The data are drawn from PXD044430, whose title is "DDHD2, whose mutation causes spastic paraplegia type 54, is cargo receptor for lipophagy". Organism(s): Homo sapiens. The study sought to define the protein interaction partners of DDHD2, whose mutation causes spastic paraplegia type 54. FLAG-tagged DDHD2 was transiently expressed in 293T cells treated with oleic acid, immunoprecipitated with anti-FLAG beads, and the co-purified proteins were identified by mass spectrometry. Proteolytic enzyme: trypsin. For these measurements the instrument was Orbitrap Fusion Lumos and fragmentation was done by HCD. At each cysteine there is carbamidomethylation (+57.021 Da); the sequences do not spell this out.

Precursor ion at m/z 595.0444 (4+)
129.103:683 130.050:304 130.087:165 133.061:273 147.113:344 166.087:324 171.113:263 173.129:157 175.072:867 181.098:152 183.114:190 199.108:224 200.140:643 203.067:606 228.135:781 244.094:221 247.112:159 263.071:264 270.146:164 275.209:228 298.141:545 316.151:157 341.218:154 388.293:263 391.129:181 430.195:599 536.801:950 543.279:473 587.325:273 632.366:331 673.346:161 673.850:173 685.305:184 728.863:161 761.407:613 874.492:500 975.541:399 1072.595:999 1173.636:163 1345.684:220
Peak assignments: 147.113 is y1 | 275.209 is y2 | 388.293 is y3 | 632.366 is y5 | 761.407 is y6 | 874.492 is y7 | 975.541 is y8 | 1072.595 is y9 | 536.801 is y9++ | 1173.636 is y10 | 587.325 is y10++ | 1345.684 is y12 | 673.346 is y12++ | 203.067 is b2 | 316.151 is b3 | 430.195 is b4 | 543.279 is b5 | 129.103 is y1-H2O | 130.087 is y1-NH3 | 728.863 is y13-NH3++ | 298.141 is b3-H2O | 175.072 is a2 | 171.113 is internal TP-CO | 181.098 is internal TP-H2O | 199.108 is internal TP | 200.140 is internal LN-CO | 228.135 is internal LN | 244.094 is internal DQ | 247.112 is internal VM[Oxidation] | 263.071 is internal M[Oxidation]D | 341.218 is internal LNI | 391.129 is internal M[Oxidation]DQ | 685.305 is internal PTLEED | 673.850 is y12++ 13C
Best hit: DSLNIVM[Oxidation]DQGDTPTLEEDLKK
Estimated confidence: 0.99
Modified residues: oxidation on M7
Monoisotopic mass: 2376.1366 Da
Precursor error: +5.0 ppm
Bonds covered: 14 of 20
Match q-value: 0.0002
Protein match: Triacylglycerol hydrolase DDHD2 (DDHD2, O94830)
Neutral mass: 2376.148 Da